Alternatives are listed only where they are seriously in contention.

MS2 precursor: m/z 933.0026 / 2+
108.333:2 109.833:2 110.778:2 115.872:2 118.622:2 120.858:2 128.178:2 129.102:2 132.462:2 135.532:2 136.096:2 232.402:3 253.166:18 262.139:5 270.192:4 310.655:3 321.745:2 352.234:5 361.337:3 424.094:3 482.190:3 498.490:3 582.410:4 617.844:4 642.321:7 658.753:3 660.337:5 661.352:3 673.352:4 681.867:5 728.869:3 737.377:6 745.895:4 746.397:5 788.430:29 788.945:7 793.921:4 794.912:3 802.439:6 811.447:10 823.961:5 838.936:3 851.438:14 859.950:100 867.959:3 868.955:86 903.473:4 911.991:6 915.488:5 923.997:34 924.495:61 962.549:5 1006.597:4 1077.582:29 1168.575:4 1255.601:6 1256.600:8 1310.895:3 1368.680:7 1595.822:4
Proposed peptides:
1) IRVQISAGHDREQLDK: secure
Modified residues: none
Formula: C78H133N27O26
Mass error: -0.5 ppm
Share of listed intensity explained: 64%
Cleavages seen: 10 of 15
Species: Prevotella intermedia
Neutral mass: 1863.991 Da
Order not shown by the fragments: I1-R2, V3-Q4, A7-H9, R11-E12
Ion assignments:
108.333 2 unknown
109.833 2 unknown
110.778 2 unknown
115.872 2 unknown
118.622 2 unknown
120.858 2 unknown
128.178 2 unknown
129.102 2 y1-H2O
132.462 2 unknown
135.532 2 unknown
136.096 2 unknown
232.402 3 unknown
253.166 18 b2-NH3
262.139 5 y2
270.192 4 b2
310.655 3 unknown
321.745 2 unknown
352.234 5 b3-NH3
361.337 3 unknown
424.094 3 unknown
482.190 3 unknown
498.490 3 unknown
582.410 4 unknown
617.844 4 unknown
642.321 7 unknown
658.753 3 unknown
660.337 5 unknown
661.352 3 unknown
673.352 4 b12-NH3(2+)
681.867 5 b12(2+)
728.869 3 unknown
737.377 6 b13-NH3(2+)
745.895 4 b13(2+)
746.397 5 b13(2+) 13C
788.430 29 y6
788.945 7 unknown
793.921 4 b14-NH3(2+)
794.912 3 unknown
802.439 6 b14(2+)
811.447 10 unknown
823.961 5 unknown
838.936 3 unknown
851.438 14 b15-NH3(2+)
859.950 100 b15(2+)
867.959 3 unknown
868.955 86 unknown
903.473 4 unknown
911.991 6 unknown
915.488 5 unknown
923.997 34 prec-H2O(2+)
924.495 61 prec-NH3(2+)
962.549 5 b9
1006.597 4 unknown
1077.582 29 b10
1168.575 4 y10
1255.601 6 y11
1256.600 8 y11 13C
1310.895 3 unknown
1368.680 7 y12
1595.822 4 y14

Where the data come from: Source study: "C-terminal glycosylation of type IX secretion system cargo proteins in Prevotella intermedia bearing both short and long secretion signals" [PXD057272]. Source organism: Prevotella intermedia ATCC 25611 = DSM 20706. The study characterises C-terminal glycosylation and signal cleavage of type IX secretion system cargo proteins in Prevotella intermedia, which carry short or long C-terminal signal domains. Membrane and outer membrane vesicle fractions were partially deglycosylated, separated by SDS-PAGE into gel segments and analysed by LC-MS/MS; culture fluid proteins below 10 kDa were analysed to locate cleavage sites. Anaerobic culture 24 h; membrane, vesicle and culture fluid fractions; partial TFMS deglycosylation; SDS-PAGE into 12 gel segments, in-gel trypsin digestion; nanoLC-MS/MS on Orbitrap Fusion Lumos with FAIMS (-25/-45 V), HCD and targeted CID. The sample: strain: ATCC 25611; medium: brain-heart infusion and tryptic soy broth with hemin, vitamin K and cysteine; time: 24 h growth. The proteins underwent trypsin digestion. Instrument = Orbitrap Fusion Lumos.